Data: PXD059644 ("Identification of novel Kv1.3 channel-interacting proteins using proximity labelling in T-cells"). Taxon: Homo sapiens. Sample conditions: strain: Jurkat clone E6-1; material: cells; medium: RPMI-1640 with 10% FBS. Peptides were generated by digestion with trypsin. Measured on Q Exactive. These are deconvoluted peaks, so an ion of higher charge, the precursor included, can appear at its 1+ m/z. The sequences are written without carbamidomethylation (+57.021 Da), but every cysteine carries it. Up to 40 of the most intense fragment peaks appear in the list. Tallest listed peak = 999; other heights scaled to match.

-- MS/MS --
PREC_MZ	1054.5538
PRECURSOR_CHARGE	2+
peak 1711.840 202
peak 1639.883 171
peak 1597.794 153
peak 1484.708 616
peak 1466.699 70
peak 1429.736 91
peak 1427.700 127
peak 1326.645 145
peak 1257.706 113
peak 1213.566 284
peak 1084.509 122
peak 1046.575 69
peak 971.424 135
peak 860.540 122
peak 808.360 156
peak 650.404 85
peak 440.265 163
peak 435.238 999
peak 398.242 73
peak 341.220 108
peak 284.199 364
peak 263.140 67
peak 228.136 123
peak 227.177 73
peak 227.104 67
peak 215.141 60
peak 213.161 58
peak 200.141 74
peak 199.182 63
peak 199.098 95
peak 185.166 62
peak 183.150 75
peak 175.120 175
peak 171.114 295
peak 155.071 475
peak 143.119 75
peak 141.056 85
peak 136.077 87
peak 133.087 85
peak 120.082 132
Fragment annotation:
435.238: y3
1484.708: y13
284.199: b3
171.114: b2
1213.566: y10
1711.840: y15
175.120: y1
808.360: y7
1597.794: y14
1326.645: y11
971.424: y8
1427.700: y12
228.136: int LN
1084.509: y9
341.220: int LLN
136.077: Y immonium
143.119: a2
200.141: int LN-CO
227.177: int LL
398.242: int LNLG
1466.699: y13-H2O
199.182: int LL-CO
185.166: int VL-CO
215.141: int TI
213.161: int VL
Likeliest peptide: AVLLNLGTIELYGSNDPYR
Assignment confidence: 99%
Formula: C95H150N24O30
Calculated mass: 2107.0950 Da
Mass error: -0.9 ppm
Matched intensity: 71%
Backbone bonds with an ion: 13 of 18
Organism: Homo sapiens
Precursor neutral mass: 2107.093 Da